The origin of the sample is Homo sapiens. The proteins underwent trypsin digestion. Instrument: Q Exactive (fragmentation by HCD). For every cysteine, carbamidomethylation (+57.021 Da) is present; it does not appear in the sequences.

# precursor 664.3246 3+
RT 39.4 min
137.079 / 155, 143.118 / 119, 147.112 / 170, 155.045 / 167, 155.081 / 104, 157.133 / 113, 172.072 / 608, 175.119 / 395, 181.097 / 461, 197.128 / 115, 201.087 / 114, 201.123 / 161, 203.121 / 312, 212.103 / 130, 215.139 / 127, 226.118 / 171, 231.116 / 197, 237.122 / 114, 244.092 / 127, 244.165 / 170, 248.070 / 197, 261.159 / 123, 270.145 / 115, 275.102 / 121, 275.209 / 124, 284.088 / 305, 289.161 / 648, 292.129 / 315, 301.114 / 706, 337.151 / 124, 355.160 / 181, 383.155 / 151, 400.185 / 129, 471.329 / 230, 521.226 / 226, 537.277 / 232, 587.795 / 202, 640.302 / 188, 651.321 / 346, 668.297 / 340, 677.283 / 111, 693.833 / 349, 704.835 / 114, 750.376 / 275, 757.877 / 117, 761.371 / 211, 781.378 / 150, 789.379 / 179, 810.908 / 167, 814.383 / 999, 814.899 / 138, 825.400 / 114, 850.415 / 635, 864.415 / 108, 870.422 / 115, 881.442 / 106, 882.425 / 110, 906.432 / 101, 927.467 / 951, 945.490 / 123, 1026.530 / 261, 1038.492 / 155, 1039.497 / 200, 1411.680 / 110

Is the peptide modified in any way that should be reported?
No reportable modification.

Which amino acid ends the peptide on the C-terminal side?
R = arginine.

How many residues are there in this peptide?
Peptide length = 17 residues.

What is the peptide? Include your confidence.
YQAEIPDRLVEGESDNR
Match probability: 90%

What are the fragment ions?
y1 at 175.119 | b2-NH3 at 275.102 | y2 at 289.161 | b2 at 292.129 | y10(2+) at 587.795 | y6 at 677.283 | y12(2+) at 693.833 | y13(2+) at 750.376 | y14(2+) at 814.899 | y15(2+) at 850.415
Probably co-isolated: RGFCFITYTDEEPVKK/3 at m/z 664.00, with y1 at 147.112 | y2 at 275.209 | y4 at 471.329 | b4 at 521.226 | b5 at 668.297 | b6 at 781.378 | b7 at 882.425 | y8 at 945.490